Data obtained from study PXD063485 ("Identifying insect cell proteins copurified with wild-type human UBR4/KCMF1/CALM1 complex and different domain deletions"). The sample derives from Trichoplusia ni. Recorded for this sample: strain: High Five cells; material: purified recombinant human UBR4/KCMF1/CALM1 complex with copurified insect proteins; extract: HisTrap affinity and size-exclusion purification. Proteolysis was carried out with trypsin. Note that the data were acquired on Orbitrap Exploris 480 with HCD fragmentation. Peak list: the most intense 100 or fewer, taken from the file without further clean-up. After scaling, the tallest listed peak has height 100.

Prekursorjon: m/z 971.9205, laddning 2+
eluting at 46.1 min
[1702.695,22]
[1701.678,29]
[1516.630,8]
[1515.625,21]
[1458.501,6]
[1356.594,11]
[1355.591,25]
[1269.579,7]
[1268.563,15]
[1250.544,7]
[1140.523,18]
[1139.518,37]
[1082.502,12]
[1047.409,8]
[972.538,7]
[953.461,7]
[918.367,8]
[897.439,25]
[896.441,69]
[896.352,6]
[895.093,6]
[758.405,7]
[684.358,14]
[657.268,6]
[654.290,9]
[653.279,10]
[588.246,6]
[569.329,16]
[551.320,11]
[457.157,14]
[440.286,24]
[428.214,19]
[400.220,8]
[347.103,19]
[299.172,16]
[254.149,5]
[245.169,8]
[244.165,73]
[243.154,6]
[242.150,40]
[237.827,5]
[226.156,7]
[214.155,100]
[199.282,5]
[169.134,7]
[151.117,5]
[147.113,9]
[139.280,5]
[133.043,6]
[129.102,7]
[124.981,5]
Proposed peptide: [+57.0215]-ALGEC[+57.0215]SEGGEPDDEPVPK (confidence 65%) / something else (confidence 35%)
Fragment annotation: y1-H2O 129.102, immonium C(cam) 133.043, y1 147.113, a2 214.155, y2-H2O 226.156, b2 242.150, b2+i 243.154, y2 244.165, y2+i 245.169, b3 299.172, internal GEC[+57.0215] 347.103, a4 400.220, b4 428.214, y4 440.286, internal EPDD 457.157, y5-H2O 551.320, y5 569.329, b5 588.246, internal PDDEPV 653.279, b6-H2O 657.268, y6 684.358, y8 896.441, y8+i 897.439, b9 918.367, b10 1047.409, y10 1082.502, y11 1139.518, y11+i 1140.523, y12-H2O 1250.544, y12 1268.563, y13 1355.591, y13+i 1356.594, y14 1515.625, y14+i 1516.630, y16 1701.678, y16+i 1702.695